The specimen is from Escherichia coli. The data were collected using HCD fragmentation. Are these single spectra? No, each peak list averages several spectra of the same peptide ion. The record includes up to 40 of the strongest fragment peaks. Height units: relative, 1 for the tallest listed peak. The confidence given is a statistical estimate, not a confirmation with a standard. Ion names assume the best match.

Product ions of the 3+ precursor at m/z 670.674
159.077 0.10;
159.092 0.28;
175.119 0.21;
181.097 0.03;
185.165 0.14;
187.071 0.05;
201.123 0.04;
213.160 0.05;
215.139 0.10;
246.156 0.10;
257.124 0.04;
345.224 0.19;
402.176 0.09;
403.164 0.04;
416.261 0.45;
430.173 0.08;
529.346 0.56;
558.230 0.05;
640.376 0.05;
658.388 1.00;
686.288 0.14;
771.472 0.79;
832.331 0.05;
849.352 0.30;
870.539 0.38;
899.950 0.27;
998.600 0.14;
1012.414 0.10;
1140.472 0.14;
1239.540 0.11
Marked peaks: 159.08 (a2+), 159.09 (immonium W), 175.12 (y1+), 185.17 (int VI-CO), 187.07 (b2+), 213.16 (int VI), 246.16 (y2+), 257.12 (int QQ), 345.22 (y3+), 402.18 (a4+), 416.26 (y4+), 430.17 (b4+), 529.35 (y5+), 558.23 (b5+), 640.38 (y6-H2O+), 658.39 (y6+), 686.29 (b6+), 771.47 (y7+), 832.33 (b7-NH3+), 849.35 (b7+), 870.54 (y8+), 998.60 (y9+), 1012.41 (b8+), 1140.47 (b9+), 1239.54 (b10+)
Likeliest peptide: DAGWQQYYQVIELAVAR (confidence 99%)
Mods: none | Elemental formula: C92H136N24O27 | Theoretical neutral mass: 2009.0007 Da